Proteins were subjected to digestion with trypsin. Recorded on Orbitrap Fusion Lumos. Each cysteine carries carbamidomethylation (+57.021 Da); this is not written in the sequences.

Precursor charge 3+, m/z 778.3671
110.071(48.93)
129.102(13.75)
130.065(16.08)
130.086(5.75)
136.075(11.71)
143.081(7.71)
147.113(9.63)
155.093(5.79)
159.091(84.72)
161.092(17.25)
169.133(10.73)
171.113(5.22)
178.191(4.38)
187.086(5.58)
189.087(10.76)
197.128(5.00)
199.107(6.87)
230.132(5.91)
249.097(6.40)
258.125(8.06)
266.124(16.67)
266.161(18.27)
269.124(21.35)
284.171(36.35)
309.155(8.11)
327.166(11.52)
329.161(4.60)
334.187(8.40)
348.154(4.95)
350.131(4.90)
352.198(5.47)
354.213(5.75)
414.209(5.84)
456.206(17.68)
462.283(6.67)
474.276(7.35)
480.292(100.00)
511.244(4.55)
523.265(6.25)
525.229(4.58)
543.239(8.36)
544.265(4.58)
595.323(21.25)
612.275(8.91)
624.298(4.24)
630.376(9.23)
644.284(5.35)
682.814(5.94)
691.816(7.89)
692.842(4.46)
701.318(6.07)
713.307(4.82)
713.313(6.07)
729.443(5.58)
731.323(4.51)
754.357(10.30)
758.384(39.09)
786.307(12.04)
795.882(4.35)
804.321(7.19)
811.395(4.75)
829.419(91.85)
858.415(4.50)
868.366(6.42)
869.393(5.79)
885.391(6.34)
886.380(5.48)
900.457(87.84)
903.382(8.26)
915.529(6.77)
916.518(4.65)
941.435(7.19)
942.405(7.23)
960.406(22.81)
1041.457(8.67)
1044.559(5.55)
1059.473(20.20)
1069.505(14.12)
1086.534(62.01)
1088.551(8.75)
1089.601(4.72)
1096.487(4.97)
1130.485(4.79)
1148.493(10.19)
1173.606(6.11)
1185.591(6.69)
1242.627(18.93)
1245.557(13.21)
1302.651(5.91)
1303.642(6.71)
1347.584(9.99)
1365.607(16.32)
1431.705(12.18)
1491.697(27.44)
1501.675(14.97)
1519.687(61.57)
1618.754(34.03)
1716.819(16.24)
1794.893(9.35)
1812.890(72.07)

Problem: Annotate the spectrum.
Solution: 147.113 = y1 | 284.171 = y2 | 480.292 = y4 | 595.323 = y5 | 758.384 = y6 | 829.419 = y7 | 900.457 = y8 | 1086.534 = y9 | 1185.591 = y10 | 1242.627 = y11 | 189.087 = b2 | 644.284 = b6 | 731.323 = b7 | 1148.493 = b11 | 129.102 = y1-18 | 130.086 = y1-17 | 266.161 = y2-18 | 462.283 = y4-18 | 1069.505 = y9-17 | 713.313 = b7-18 | 1130.485 = b11-18 | 161.092 = a2 | 143.081 = AA internal | 169.133 = PV-28 internal | 171.113 = PT-28 internal | 197.128 = PV internal | 199.107 = PT internal | 258.125 = WA internal | 309.155 = PTQ-18 internal | 327.166 = PTQ internal | 329.161 = WAA internal | 334.187 = PVH internal | 456.206 = PTQE internal | 543.239 = PTQES internal | 110.071 = immonium H | 136.075 = immonium Y | 159.091 = immonium W

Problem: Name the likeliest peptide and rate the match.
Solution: TSPTQESCTVGVWAAYDPVHK (very strong)

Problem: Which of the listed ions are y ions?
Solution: y1, y2, y4, y5, y6, y7, y8, y9, y10 and y11.

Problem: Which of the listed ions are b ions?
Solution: b2, b6, b7 and b11.